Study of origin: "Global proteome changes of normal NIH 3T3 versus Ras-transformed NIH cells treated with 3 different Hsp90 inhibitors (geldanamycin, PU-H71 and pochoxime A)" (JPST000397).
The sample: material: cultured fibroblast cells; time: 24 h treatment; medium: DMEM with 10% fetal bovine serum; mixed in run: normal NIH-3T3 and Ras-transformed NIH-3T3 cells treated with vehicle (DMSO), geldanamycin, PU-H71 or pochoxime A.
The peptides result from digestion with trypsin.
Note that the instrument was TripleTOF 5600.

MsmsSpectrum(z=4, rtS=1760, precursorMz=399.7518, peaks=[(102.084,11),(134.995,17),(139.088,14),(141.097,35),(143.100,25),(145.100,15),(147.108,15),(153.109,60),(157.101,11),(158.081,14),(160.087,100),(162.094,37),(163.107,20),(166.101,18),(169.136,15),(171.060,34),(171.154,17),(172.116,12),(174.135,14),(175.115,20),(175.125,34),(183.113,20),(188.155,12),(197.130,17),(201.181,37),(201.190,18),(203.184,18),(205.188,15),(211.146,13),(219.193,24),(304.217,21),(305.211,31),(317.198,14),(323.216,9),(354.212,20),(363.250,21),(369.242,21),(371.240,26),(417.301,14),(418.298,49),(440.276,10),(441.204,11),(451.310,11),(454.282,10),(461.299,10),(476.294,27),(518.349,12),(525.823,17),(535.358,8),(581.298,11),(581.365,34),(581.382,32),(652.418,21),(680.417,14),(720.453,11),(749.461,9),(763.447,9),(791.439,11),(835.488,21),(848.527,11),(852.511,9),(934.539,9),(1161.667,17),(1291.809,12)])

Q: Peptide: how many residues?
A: Length: 11 residues.

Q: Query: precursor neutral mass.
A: Take the m/z, subtract 1.00728, multiply what remains by 4, and you get 1594.978 Da.

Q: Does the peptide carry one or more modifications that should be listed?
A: Reportable modification: yes; an iTRAQ 8-plex tag on the N-terminus.

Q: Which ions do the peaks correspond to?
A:
y3 371.240
y5 581.382
y6²⁺ 369.242
y7 852.511
y8²⁺ 476.294
y9²⁺ 525.823
b1 418.298
y3-NH3 354.212
y6-NH3 720.453
y7-NH3 835.488
y8-NH3 934.539
y10-NH3 1161.667

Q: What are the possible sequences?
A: [iTRAQ8plex]-LQVVDRPLPVR [almost certain]